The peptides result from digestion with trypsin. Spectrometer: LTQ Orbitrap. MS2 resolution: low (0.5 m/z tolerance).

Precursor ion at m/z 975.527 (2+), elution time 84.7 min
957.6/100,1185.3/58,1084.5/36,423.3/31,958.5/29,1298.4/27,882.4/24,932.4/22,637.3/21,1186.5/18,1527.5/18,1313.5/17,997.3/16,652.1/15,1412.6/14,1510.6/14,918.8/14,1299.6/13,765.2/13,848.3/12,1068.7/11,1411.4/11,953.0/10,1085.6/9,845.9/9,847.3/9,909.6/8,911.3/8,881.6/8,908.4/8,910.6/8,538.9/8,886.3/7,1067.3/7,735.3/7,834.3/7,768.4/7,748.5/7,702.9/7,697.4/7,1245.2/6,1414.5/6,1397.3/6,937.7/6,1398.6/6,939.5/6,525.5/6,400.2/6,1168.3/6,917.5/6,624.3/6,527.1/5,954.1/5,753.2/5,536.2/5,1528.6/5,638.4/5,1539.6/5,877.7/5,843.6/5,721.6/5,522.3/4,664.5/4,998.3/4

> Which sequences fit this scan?
IPLSQLLTSDNMTINQR[+6.0201]
Match probability: 99%
Other candidates: none

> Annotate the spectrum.
y3 423.3; y4 536.2; y5 637.3; y6 768.4; y7 882.4; y8 997.3; y9 1084.5; y10 1185.3; y11 1298.4; y12 1411.4; y13 1539.6; y16^2 918.8; b6 652.1; b7 765.2; b12 1313.5; b13 1414.5; b14 1527.5; y9-NH3 1067.3; y10-NH3 1168.3; b5-NH3 522.3; b7-NH3 748.5; b8-H2O 848.3; b14-NH3 1510.6; a6 624.3; y5 M+1 638.4; y8 M+1 998.3; y9 M+1 1085.6; y10 M+1 1186.5; y11 M+1 1299.6; b14 M+1 1528.6

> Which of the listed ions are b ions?
b6, b7, b12, b13 and b14.